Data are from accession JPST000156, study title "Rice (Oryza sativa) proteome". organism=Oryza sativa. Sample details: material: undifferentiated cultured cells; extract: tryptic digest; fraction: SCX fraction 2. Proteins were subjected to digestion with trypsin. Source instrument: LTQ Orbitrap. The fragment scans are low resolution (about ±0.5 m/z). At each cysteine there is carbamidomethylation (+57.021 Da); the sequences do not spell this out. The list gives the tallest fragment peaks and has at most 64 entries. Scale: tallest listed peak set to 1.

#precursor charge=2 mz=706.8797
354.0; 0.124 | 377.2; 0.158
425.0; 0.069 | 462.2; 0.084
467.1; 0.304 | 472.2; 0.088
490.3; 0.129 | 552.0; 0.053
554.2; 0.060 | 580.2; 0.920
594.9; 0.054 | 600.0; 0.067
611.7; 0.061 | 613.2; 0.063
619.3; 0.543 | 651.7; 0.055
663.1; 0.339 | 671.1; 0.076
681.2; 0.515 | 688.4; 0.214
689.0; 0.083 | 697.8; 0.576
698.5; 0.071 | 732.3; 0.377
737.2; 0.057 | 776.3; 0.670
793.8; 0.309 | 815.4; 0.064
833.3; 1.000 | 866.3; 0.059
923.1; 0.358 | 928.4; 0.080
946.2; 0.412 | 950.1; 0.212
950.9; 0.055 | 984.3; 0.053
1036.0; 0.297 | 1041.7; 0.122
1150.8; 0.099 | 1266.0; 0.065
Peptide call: (-17.03)-QLELLTIELDDK
Est. probability: 99%
Formula: C63H105N13O23 | Monoisotopic mass: 1411.7446 Da | Mass error: +0.2 ppm | Intensity explained: 67% | Bond coverage: 8 of 11 | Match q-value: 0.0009 | Precursor neutral mass: 1411.745 Da
Peaks accounted for:
  354.0 b3
  377.2 y3
  467.1 b4
  472.2 y4-H2O
  490.3 y4
  580.2 b5
  594.9 y10++
  619.3 y5
  681.2 b6
  697.8 precursor-H2O++
  732.3 y6
  776.3 b7-H2O
  815.4 y7-H2O
  833.3 y7
  928.4 y8-H2O
  946.2 y8